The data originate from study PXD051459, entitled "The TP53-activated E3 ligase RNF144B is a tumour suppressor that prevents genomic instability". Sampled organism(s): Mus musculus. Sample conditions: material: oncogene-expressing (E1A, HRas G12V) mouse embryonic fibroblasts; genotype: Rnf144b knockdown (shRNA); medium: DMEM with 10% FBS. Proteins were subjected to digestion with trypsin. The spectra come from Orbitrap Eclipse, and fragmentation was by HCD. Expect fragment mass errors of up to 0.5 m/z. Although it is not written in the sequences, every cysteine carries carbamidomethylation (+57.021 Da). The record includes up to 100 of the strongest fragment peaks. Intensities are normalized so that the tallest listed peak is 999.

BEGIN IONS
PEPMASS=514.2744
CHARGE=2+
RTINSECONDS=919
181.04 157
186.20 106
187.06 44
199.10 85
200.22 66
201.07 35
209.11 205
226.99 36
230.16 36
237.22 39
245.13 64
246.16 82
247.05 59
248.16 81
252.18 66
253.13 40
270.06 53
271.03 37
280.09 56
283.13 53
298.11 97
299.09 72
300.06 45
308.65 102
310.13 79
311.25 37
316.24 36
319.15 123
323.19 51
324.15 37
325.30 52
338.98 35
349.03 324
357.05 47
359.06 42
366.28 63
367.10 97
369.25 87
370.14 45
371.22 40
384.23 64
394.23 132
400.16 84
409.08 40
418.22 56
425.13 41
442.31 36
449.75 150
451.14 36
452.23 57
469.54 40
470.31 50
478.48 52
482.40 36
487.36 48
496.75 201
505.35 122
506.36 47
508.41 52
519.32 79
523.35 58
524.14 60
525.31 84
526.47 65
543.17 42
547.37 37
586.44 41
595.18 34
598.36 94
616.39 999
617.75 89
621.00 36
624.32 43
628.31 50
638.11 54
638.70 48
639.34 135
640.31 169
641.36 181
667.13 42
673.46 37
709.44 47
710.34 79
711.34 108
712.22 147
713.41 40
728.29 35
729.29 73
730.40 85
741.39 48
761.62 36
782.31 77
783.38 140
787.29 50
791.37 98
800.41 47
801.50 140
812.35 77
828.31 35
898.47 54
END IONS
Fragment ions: 248.16 -> y2 +TK | 319.15 -> y3 +A | 418.22 -> y4 +V | 519.32 -> y5 +T | 616.39 -> y6 +P | 308.65 -> y6^2 | 730.40 -> y7 +N | 801.50 -> y8 +A | 898.47 -> y9 +P | 449.75 -> y9^2 | 298.11 -> b3 +EPA | 709.44 -> b7 | 230.16 -> y2-H2O | 400.16 -> y4-H2O | 598.36 -> y6-H2O | 783.38 -> y8-H2O | 209.11 -> b2-H2O | 280.09 -> b3-H2O | 394.23 -> b4-H2O | 199.10 -> a2 | 270.06 -> a3 | 384.23 -> a4 | 505.35 -> precursor-H2O^2
Interpretation: EPANPTVATK, 0.99
Modified residues: none
Elemental formula: C44H74N12O16
Calculated mass: 1026.5346 Da
Precursor error: -0.3 ppm
Explained intensity: 38%
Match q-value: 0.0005
Protein match: Cyclin-dependent kinase 7 (Cdk7, Q03147)
Precursor neutral mass: 1026.534 Da